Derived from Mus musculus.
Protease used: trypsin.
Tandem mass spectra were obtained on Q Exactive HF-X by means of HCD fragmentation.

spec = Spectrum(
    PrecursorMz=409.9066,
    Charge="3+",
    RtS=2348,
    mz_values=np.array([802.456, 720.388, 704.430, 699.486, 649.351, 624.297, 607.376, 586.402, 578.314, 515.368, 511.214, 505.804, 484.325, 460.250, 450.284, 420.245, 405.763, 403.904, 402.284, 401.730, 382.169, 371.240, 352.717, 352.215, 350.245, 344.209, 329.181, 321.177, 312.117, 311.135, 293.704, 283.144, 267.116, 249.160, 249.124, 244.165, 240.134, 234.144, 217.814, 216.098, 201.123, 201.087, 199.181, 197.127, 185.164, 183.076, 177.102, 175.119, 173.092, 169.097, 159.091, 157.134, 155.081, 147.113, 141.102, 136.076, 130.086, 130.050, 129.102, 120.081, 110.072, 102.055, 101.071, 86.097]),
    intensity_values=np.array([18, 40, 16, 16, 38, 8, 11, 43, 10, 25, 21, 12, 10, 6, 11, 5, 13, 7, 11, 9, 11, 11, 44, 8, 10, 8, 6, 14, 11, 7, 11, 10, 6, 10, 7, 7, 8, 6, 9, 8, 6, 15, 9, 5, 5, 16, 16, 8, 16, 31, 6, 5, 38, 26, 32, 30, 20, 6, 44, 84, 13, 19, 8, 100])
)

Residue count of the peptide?
11 residues in total.

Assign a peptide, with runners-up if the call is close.
QAEAELALRVK
Probability: 99%
Close rivals: n/a

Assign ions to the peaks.
y1 147.113
y3 402.284
y4 515.368
y5 586.402
y5^2+ 293.704
y6 699.486
y6^2+ 350.245
y8^2+ 450.284
y1-H2O 129.102
y1-NH3 130.086
y7-H2O^2+ 405.763
y9-H2O^2+ 505.804
b2-NH3 183.076
b3-H2O 311.135
b3-NH3 312.117
b4-H2O 382.169
b5-H2O 511.214
b6-H2O 624.297
a1 101.071
p-H2O^3+ 403.904
immonium L/I 86.097
immonium E 102.055

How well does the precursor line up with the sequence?
theoretical_mz=409.9067; error=-0.3 ppm.